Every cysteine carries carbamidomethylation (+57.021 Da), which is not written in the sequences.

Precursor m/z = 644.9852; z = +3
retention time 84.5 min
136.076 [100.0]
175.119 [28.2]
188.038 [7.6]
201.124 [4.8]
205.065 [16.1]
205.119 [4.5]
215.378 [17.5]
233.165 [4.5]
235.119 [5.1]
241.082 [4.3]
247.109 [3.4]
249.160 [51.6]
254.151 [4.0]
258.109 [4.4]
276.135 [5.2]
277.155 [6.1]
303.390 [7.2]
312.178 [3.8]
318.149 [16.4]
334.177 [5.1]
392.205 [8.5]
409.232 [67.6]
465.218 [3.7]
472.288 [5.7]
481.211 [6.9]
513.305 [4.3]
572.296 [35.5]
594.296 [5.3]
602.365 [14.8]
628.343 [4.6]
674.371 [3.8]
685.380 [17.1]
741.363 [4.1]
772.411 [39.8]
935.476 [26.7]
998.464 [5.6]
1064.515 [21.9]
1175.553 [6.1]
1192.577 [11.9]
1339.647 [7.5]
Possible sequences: {"YIGM(ox)LFQEYSLYPHR": "very strong, 99%"}
PTMs: oxidation on M4 | Calculated mass: 1931.9240 Da | Explained intensity: 86% | Bonds covered: 13 of 14 | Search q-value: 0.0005 | Measured neutral mass: 1931.934 Da | Stretches of unproven order: Y1-I2
Peaks accounted for:
mz,ion
136.076,immonium Y
175.119,y1
201.124,internal-SL
205.065,internal-GM(ox)
205.119,y3(2+)
235.119,internal-PH
249.160,a2
258.109,internal-QE
276.135,internal-FQ
277.155,b2
312.178,y2
318.149,internal-IGM(ox)
334.177,b3
392.205,y3-NH3
409.232,y3
465.218,internal-GM(ox)LF
481.211,b4
572.296,y4
594.296,b5
685.380,y5
741.363,b6
772.411,y6
935.476,y7
998.464,b8
1064.515,y8
1175.553,y9-NH3
1192.577,y9
1339.647,y10

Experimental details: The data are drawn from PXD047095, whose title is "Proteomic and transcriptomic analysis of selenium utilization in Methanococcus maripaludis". The sample was obtained from Methanococcus maripaludis. Conditions of this sample: strain: JJ (DSM 2067); genome: CP026606; material: cells; medium: McSe medium. The digestion used trypsin. The fragmentation method was HCD, and the measurements were made on Q Exactive.